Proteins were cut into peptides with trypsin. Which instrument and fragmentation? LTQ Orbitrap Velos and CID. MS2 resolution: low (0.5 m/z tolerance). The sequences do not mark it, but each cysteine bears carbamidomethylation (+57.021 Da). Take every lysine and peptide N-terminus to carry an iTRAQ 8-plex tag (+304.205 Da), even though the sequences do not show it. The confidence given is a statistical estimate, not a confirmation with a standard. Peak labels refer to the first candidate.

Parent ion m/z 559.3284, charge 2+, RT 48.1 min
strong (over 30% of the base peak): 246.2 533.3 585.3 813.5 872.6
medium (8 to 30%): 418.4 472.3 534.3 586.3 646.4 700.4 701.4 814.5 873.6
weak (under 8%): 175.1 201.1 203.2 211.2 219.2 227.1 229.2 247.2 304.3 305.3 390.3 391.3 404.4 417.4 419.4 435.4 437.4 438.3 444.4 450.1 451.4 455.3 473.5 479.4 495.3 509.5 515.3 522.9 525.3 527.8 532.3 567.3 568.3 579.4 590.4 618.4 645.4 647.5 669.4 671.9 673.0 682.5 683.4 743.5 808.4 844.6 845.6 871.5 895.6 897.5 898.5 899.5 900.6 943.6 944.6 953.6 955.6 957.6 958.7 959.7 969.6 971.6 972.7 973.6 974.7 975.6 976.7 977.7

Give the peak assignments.
175.1 = y1, 246.2 = y2, 472.3 = y4, 585.3 = y5, 700.4 = y6, 418.4 = b1, 533.3 = b2, 646.4 = b3, 872.6 = b5, 943.6 = b6, 229.2 = y2-NH3, 455.3 = y4-NH3, 567.3 = y5-H2O, 683.4 = y6-NH3, 390.3 = a1, 618.4 = a3, 844.6 = a5, 419.4 = b1 isotope, 473.5 = y4 isotope, 534.3 = b2 isotope, 586.3 = y5 isotope, 647.5 = b3 isotope, 701.4 = y6 isotope, 873.6 = b5 isotope, 944.6 = b6 isotope

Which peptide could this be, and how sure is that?
IDLPEAR
Confidence: 0.99
Could also be: none close